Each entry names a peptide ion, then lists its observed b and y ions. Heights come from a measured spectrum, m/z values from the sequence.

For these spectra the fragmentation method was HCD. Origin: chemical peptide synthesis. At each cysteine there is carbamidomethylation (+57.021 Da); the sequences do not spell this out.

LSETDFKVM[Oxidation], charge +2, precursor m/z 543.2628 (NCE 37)
  m/z: 166.053; Int: 61 [y1]
  m/z: 201.123; Int: 60 [b2]
  m/z: 265.122; Int: 64 [y2]
  m/z: 328.160; Int: 3 [y5²⁺]
  m/z: 330.166; Int: 4 [b3]
  m/z: 378.683; Int: 2 [y6²⁺]
  m/z: 393.217; Int: 100 [y3]
  m/z: 411.206; Int: 2 [b7²⁺]
  m/z: 431.214; Int: 1 [b4]
  m/z: 540.285; Int: 97 [y4]
  m/z: 655.312; Int: 52 [y5]
  m/z: 756.360; Int: 55 [y6]
  m/z: 821.404; Int: 5 [b7]
  m/z: 885.402; Int: 17 [y7]
  m/z: 972.434; Int: 28 [y8]

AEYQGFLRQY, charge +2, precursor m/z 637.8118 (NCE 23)
  m/z: 182.081; Int: 7 [y1]
  m/z: 201.087; Int: 29 [b2]
  m/z: 310.140; Int: 10 [y2]
  m/z: 364.150; Int: 19 [b3]
  m/z: 456.240; Int: 6 [y7²⁺]
  m/z: 466.241; Int: 31 [y3]
  m/z: 483.246; Int: 6 [b8²⁺]
  m/z: 492.209; Int: 14 [b4]
  m/z: 537.772; Int: 69 [y8²⁺]
  m/z: 547.275; Int: 20 [b9²⁺]
  m/z: 549.230; Int: 5 [b5]
  m/z: 579.325; Int: 23 [y4]
  m/z: 602.293; Int: 2 [y9²⁺]
  m/z: 696.299; Int: 8 [b6]
  m/z: 726.393; Int: 16 [y5]
  m/z: 783.415; Int: 100 [y6]
  m/z: 809.383; Int: 8 [b7]
  m/z: 911.473; Int: 38 [y7]
  m/z: 965.484; Int: 22 [b8]
  m/z: 1074.537; Int: 29 [y8]
  m/z: 1093.542; Int: 5 [b9]

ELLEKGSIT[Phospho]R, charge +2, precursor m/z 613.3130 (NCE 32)
  m/z: 175.119; Int: 14 [y1]
  m/z: 243.134; Int: 100 [b2]
  m/z: 356.218; Int: 24 [b3]
  m/z: 485.261; Int: 11 [b4]
  m/z: 492.250; Int: 3 [y8²⁺]
  m/z: 613.356; Int: 54 [b5]
  m/z: 670.377; Int: 3 [b6]
  m/z: 741.365; Int: 9 [y6]
  m/z: 757.409; Int: 4 [b7]
  m/z: 870.408; Int: 6 [y7]
  m/z: 983.492; Int: 7 [y8]

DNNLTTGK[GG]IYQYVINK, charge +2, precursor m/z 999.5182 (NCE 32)
  m/z: 147.113; Int: 14 [y1]
  m/z: 230.077; Int: 100 [b2]
  m/z: 261.156; Int: 76 [y2]
  m/z: 344.120; Int: 91 [b3]
  m/z: 374.240; Int: 50 [y3]
  m/z: 457.204; Int: 28 [b4]
  m/z: 473.308; Int: 27 [y4]
  m/z: 558.252; Int: 11 [b5]
  m/z: 636.372; Int: 26 [y5]
  m/z: 659.299; Int: 2 [b6]
  m/z: 716.321; Int: 3 [b7]
  m/z: 764.430; Int: 13 [y6]
  m/z: 927.493; Int: 29 [y7]
  m/z: 958.459; Int: 6 [b8]
  m/z: 1040.578; Int: 16 [y8]
  m/z: 1071.543; Int: 7 [b9]
  m/z: 1282.715; Int: 12 [y9]
  m/z: 1339.737; Int: 14 [y10]
  m/z: 1362.665; Int: 2 [b11]
  m/z: 1440.785; Int: 8 [y11]
  m/z: 1541.832; Int: 8 [y12]

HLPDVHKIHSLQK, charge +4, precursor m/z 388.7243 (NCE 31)
  m/z: 147.113; Int: 22 [y1]
  m/z: 251.150; Int: 100 [b2]
  m/z: 275.171; Int: 7 [y2]
  m/z: 306.677; Int: 4 [y5²⁺]
  m/z: 330.866; Int: 16 [y8³⁺]
  m/z: 350.182; Int: 3 [b6²⁺]
  m/z: 359.870; Int: 5 [b9³⁺]
  m/z: 363.219; Int: 3 [y6²⁺]
  m/z: 363.889; Int: 14 [y9³⁺]
  m/z: 388.881; Int: 6 [b10³⁺]
  m/z: 402.231; Int: 2 [y10³⁺]
  m/z: 414.230; Int: 9 [b7²⁺]
  m/z: 426.575; Int: 3 [b11³⁺]
  m/z: 427.266; Int: 8 [y7²⁺]
  m/z: 434.582; Int: 7 [y11³⁺]
  m/z: 463.230; Int: 25 [b4]
  m/z: 469.261; Int: 2 [b12³⁺]
  m/z: 472.277; Int: 3 [y12³⁺]
  m/z: 475.287; Int: 14 [y4]
  m/z: 495.796; Int: 17 [y8²⁺]
  m/z: 539.301; Int: 2 [b9²⁺]
  m/z: 545.330; Int: 3 [y9²⁺]
  m/z: 562.298; Int: 8 [b5]
  m/z: 602.844; Int: 2 [y10²⁺]
  m/z: 612.346; Int: 8 [y5]
  m/z: 651.370; Int: 4 [y11²⁺]
  m/z: 725.430; Int: 7 [y6]
  m/z: 827.452; Int: 3 [b7]
  m/z: 853.525; Int: 3 [y7]

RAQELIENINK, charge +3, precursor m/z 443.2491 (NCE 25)
  m/z: 147.113; Int: 5 [y1]
  m/z: 178.606; Int: 1 [b3²⁺]
  m/z: 228.146; Int: 4 [b2]
  m/z: 243.127; Int: 5 [b4²⁺]
  m/z: 261.156; Int: 14 [y2]
  m/z: 299.669; Int: 6 [b5²⁺]
  m/z: 356.204; Int: 12 [b3]
  m/z: 365.708; Int: 9 [y6²⁺]
  m/z: 374.240; Int: 6 [y3]
  m/z: 485.247; Int: 100 [b4]
  m/z: 488.283; Int: 20 [y4]
  m/z: 598.331; Int: 90 [b5]
  m/z: 617.325; Int: 71 [y5]
  m/z: 711.415; Int: 13 [b6]
  m/z: 730.409; Int: 45 [y6]
  m/z: 840.457; Int: 2 [b7]
  m/z: 843.493; Int: 3 [y7]
  m/z: 954.500; Int: 3 [b8]

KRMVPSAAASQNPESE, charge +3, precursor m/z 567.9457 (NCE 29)
  m/z: 148.060; Int: 34 [y1]
  m/z: 235.092; Int: 70 [y2]
  m/z: 306.686; Int: 1 [b5²⁺]
  m/z: 350.202; Int: 2 [b6²⁺]
  m/z: 364.135; Int: 1 [y3]
  m/z: 385.721; Int: 7 [b7²⁺]
  m/z: 421.239; Int: 14 [b8²⁺]
  m/z: 456.758; Int: 16 [b9²⁺]
  m/z: 461.188; Int: 27 [y4]
  m/z: 500.274; Int: 8 [b10²⁺]
  m/z: 515.312; Int: 10 [b4]
  m/z: 564.303; Int: 29 [b11²⁺]
  m/z: 575.231; Int: 1 [y5]
  m/z: 621.325; Int: 100 [b12²⁺]
  m/z: 669.851; Int: 6 [b13²⁺]
  m/z: 699.397; Int: 2 [b6]
  m/z: 734.372; Int: 37 [b14²⁺]
  m/z: 770.434; Int: 5 [b7]
  m/z: 777.888; Int: 7 [b15²⁺]
  m/z: 841.471; Int: 7 [b8]
  m/z: 912.508; Int: 7 [b9]
  m/z: 999.540; Int: 2 [b10]
  m/z: 1127.599; Int: 3 [b11]
  m/z: 1241.642; Int: 3 [b12]

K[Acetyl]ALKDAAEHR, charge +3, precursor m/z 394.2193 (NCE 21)
  m/z: 156.593; Int: 16 [y2²⁺]
  m/z: 175.119; Int: 22 [y1]
  m/z: 221.114; Int: 10 [y3²⁺]
  m/z: 242.150; Int: 34 [b2]
  m/z: 256.632; Int: 29 [y4²⁺]
  m/z: 292.151; Int: 81 [y5²⁺]
  m/z: 299.682; Int: 21 [b5²⁺]
  m/z: 312.178; Int: 62 [y2]
  m/z: 335.200; Int: 57 [b6²⁺]
  m/z: 349.664; Int: 9 [y6²⁺]
  m/z: 355.234; Int: 21 [b3]
  m/z: 370.719; Int: 27 [b7²⁺]
  m/z: 413.712; Int: 29 [y7²⁺]
  m/z: 435.240; Int: 16 [b8²⁺]
  m/z: 441.220; Int: 92 [y3]
  m/z: 470.254; Int: 100 [y8²⁺]
  m/z: 483.329; Int: 4 [b4]
  m/z: 503.769; Int: 15 [b9²⁺]
  m/z: 505.773; Int: 92 [y9²⁺]
  m/z: 512.258; Int: 64 [y4]
  m/z: 583.295; Int: 12 [y5]
  m/z: 598.356; Int: 54 [b5]
  m/z: 669.393; Int: 35 [b6]
  m/z: 698.322; Int: 27 [y6]
  m/z: 740.430; Int: 21 [b7]
  m/z: 869.473; Int: 10 [b8]

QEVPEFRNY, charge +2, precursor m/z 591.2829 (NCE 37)
  m/z: 182.081; Int: 8 [y1]
  m/z: 258.108; Int: 28 [b2]
  m/z: 296.124; Int: 2 [y2]
  m/z: 357.177; Int: 9 [b3]
  m/z: 413.198; Int: 10 [y6²⁺]
  m/z: 452.225; Int: 4 [y3]
  m/z: 500.746; Int: 2 [b8²⁺]
  m/z: 599.294; Int: 41 [y4]
  m/z: 728.336; Int: 21 [y5]
  m/z: 825.389; Int: 100 [y6]
  m/z: 924.457; Int: 21 [y7]
  m/z: 1053.500; Int: 6 [y8]

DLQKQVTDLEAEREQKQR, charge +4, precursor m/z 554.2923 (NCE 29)
  m/z: 175.119; Int: 7 [y1]
  m/z: 229.118; Int: 16 [b2]
  m/z: 243.140; Int: 2 [b4²⁺]
  m/z: 303.178; Int: 2 [y2]
  m/z: 307.169; Int: 4 [b5²⁺]
  m/z: 356.703; Int: 3 [b6²⁺]
  m/z: 357.177; Int: 6 [b3]
  m/z: 391.871; Int: 2 [y9³⁺]
  m/z: 407.227; Int: 11 [b7²⁺]
  m/z: 422.741; Int: 5 [y6²⁺]
  m/z: 429.565; Int: 15 [y10³⁺]
  m/z: 464.740; Int: 7 [b8²⁺]
  m/z: 467.908; Int: 6 [y11³⁺]
  m/z: 485.272; Int: 9 [b4]
  m/z: 487.262; Int: 10 [y7²⁺]
  m/z: 501.590; Int: 9 [y12³⁺]
  m/z: 521.282; Int: 2 [b9²⁺]
  m/z: 522.781; Int: 68 [y8²⁺]
  m/z: 534.613; Int: 2 [y13³⁺]
  m/z: 559.331; Int: 2 [y4]
  m/z: 587.302; Int: 97 [y9²⁺]
  m/z: 613.330; Int: 24 [b5]
  m/z: 619.997; Int: 19 [y15³⁺]
  m/z: 643.844; Int: 55 [y10²⁺]
  m/z: 662.684; Int: 12 [y16³⁺]
  m/z: 700.378; Int: 5 [y17³⁺]
  m/z: 701.358; Int: 100 [y11²⁺]
  m/z: 712.399; Int: 17 [b6]
  m/z: 751.882; Int: 64 [y12²⁺]
  m/z: 801.416; Int: 13 [y13²⁺]
  m/z: 813.446; Int: 2 [b7]
  m/z: 865.445; Int: 10 [y14²⁺]
  m/z: 928.473; Int: 16 [b8]
  m/z: 929.492; Int: 7 [y15²⁺]

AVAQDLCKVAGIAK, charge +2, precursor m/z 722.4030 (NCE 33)
  m/z: 147.113; Int: 48 [y1]
  m/z: 171.113; Int: 84 [b2]
  m/z: 218.150; Int: 77 [y2]
  m/z: 242.150; Int: 25 [b3]
  m/z: 331.234; Int: 4 [y3]
  m/z: 370.208; Int: 4 [b4]
  m/z: 388.255; Int: 29 [y4]
  m/z: 459.293; Int: 38 [y5]
  m/z: 485.235; Int: 12 [b5]
  m/z: 537.802; Int: 13 [y10²⁺]
  m/z: 558.361; Int: 31 [y6]
  m/z: 598.320; Int: 5 [b6]
  m/z: 601.832; Int: 14 [y11²⁺]
  m/z: 637.350; Int: 100 [y12²⁺]
  m/z: 686.456; Int: 26 [y7]
  m/z: 686.884; Int: 18 [y13²⁺]
  m/z: 758.350; Int: 5 [b7]
  m/z: 846.487; Int: 49 [y8]
  m/z: 886.445; Int: 11 [b8]
  m/z: 959.571; Int: 30 [y9]
  m/z: 985.514; Int: 17 [b9]
  m/z: 1056.551; Int: 26 [b10]
  m/z: 1074.598; Int: 59 [y10]
  m/z: 1113.572; Int: 18 [b11]
  m/z: 1202.656; Int: 17 [y11]
  m/z: 1226.656; Int: 10 [b12]
  m/z: 1273.693; Int: 34 [y12]

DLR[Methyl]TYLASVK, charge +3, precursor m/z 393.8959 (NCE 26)
  m/z: 147.113; Int: 25 [y1]
  m/z: 200.121; Int: 2 [b3²⁺]
  m/z: 202.629; Int: 3 [y4²⁺]
  m/z: 229.118; Int: 25 [b2]
  m/z: 246.181; Int: 17 [y2]
  m/z: 250.645; Int: 2 [b4²⁺]
  m/z: 259.171; Int: 6 [y5²⁺]
  m/z: 332.177; Int: 6 [b5²⁺]
  m/z: 333.213; Int: 32 [y3]
  m/z: 388.719; Int: 2 [b6²⁺]
  m/z: 399.235; Int: 8 [b3]
  m/z: 404.250; Int: 100 [y4]
  m/z: 476.285; Int: 37 [y8²⁺]
  m/z: 500.283; Int: 26 [b4]
  m/z: 517.334; Int: 52 [y5]
  m/z: 532.827; Int: 6 [y9²⁺]
  m/z: 663.346; Int: 89 [b5]
  m/z: 680.398; Int: 4 [y6]
  m/z: 776.430; Int: 13 [b6]

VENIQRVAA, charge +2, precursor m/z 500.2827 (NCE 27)
  m/z: 161.092; Int: 11 [y2]
  m/z: 229.118; Int: 50 [b2]
  m/z: 260.160; Int: 1 [y3]
  m/z: 343.161; Int: 23 [b3]
  m/z: 370.706; Int: 25 [b6²⁺]
  m/z: 386.227; Int: 3 [y7²⁺]
  m/z: 416.262; Int: 15 [y4]
  m/z: 420.240; Int: 11 [b7²⁺]
  m/z: 450.749; Int: 2 [y8²⁺]
  m/z: 455.759; Int: 6 [b8²⁺]
  m/z: 456.245; Int: 8 [b4]
  m/z: 544.320; Int: 43 [y5]
  m/z: 657.404; Int: 22 [y6]
  m/z: 740.405; Int: 11 [b6]
  m/z: 771.447; Int: 100 [y7]
  m/z: 839.473; Int: 14 [b7]
  m/z: 900.490; Int: 22 [y8]
  m/z: 910.510; Int: 2 [b8]

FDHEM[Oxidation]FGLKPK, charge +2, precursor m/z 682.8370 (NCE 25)
  m/z: 147.113; Int: 6 [y1]
  m/z: 244.166; Int: 73 [y2]
  m/z: 372.261; Int: 12 [y3]
  m/z: 400.162; Int: 11 [b3]
  m/z: 529.204; Int: 11 [b4]
  m/z: 542.366; Int: 6 [y5]
  m/z: 551.789; Int: 100 [y9²⁺]
  m/z: 609.303; Int: 9 [y10²⁺]
  m/z: 609.784; Int: 8 [b10²⁺]
  m/z: 676.240; Int: 7 [b5]
  m/z: 689.434; Int: 7 [y6]
  m/z: 823.308; Int: 8 [b6]
  m/z: 836.470; Int: 10 [y7]
  m/z: 880.329; Int: 4 [b7]
  m/z: 965.512; Int: 8 [y8]
  m/z: 993.413; Int: 22 [b8]
  m/z: 1121.508; Int: 35 [b9]